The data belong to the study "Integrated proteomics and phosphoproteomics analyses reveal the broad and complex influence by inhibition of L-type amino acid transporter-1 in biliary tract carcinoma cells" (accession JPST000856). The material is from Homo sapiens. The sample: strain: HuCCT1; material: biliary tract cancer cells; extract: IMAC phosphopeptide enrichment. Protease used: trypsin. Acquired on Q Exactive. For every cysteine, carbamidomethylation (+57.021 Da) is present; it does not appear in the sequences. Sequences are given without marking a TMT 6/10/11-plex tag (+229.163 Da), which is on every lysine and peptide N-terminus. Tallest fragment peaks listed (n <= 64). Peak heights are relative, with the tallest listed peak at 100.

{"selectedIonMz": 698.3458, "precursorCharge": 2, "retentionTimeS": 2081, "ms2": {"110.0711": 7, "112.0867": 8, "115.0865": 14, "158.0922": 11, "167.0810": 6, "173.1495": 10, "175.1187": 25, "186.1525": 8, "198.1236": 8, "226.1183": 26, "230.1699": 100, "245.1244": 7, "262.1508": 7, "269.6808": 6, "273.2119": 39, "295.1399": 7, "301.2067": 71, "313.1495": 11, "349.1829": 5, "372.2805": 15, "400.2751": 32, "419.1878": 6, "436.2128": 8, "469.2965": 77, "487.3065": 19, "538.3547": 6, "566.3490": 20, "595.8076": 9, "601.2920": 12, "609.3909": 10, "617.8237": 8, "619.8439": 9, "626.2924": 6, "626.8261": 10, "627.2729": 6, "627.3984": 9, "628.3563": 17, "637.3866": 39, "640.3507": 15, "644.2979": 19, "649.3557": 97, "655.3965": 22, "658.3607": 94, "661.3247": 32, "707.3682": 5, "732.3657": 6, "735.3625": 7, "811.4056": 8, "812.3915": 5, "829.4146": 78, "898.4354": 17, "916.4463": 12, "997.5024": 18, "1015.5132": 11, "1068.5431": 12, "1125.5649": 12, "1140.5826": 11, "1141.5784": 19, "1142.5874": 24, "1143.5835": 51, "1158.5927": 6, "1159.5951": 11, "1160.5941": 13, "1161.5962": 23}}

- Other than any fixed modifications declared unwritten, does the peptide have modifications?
  Yes, the peptide is modified: phosphorylation on S3.

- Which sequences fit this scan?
  AVS[Phospho]PAPQSSSR
Probability correct: 0.99

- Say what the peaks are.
  y1 +R 175.1187
y2 +S 262.1508
y3 +S 349.1829
y4 +S 436.2128
y6 +PQ 661.3247
y7 +A 732.3657
y8 +P 829.4146
b1 +A 301.2067
b2 +V 400.2751
b5 +S[Phospho]PA 735.3625
y1-NH3 158.0922
y2-NH3 245.1244
y4-NH3 419.1878
y6-NH3 644.2979
y8-H2O 811.4056
y8-NH3 812.3915
y9-H3PO4 898.4354
y10-H3PO4 997.5024
b3-H3PO4 469.2965
b4-H3PO4 566.3490
b5-H3PO4 637.3866
a1 273.2119
a2 372.2805
a5 707.3682
parent-H3PO4++ 649.3557
internal-PQ-CO 198.1236
internal-PQ 226.1183
internal-PQS-H2O 295.1399
internal-PQS 313.1495
imm R-NH3 112.0867
cleaved tag 230.1699

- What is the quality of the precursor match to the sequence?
  From the calculated m/z, 698.3452, an error of +0.9 ppm follows.

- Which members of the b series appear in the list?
  b1, b2 and b5.

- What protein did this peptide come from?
  Ubiquitin carboxyl-terminal hydrolase 36 (USP36, Q9P275), residues 740 to 750.